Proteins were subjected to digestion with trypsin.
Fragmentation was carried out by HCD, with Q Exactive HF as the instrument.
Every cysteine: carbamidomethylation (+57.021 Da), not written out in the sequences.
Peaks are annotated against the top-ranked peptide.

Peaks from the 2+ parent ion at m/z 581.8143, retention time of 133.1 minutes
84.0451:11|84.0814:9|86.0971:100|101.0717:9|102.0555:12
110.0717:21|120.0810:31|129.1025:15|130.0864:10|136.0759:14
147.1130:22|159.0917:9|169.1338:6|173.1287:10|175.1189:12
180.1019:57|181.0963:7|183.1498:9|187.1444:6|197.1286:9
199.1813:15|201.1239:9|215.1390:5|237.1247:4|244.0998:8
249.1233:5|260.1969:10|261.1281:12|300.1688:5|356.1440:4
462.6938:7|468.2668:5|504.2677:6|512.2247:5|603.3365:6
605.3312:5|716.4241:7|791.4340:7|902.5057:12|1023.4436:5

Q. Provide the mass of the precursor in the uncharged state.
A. 1161.614 Da, calculated as (m/z − 1.00728) × 2.

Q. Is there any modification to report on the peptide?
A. Yes, the peptide bears oxidation on M2.

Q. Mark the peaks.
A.
ion	m/z
y1 +K	147.1130
y2 +I	260.1969
y4 +DE	504.2677
y5 +V	603.3365
y6 +L	716.4241
y7 +W	902.5057
b2 +LM[Oxidation]	261.1281
y1-H2O	129.1025
y1-NH3	130.0864
b2-CH4SO	197.1286
Imm-E-H2O	84.0451
Imm-K-NH3	84.0814
Imm-L/I	86.0971
Imm-E	102.0555
Imm-W	159.0917

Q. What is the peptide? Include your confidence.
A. LM[Oxidation]WLVDEIK 99%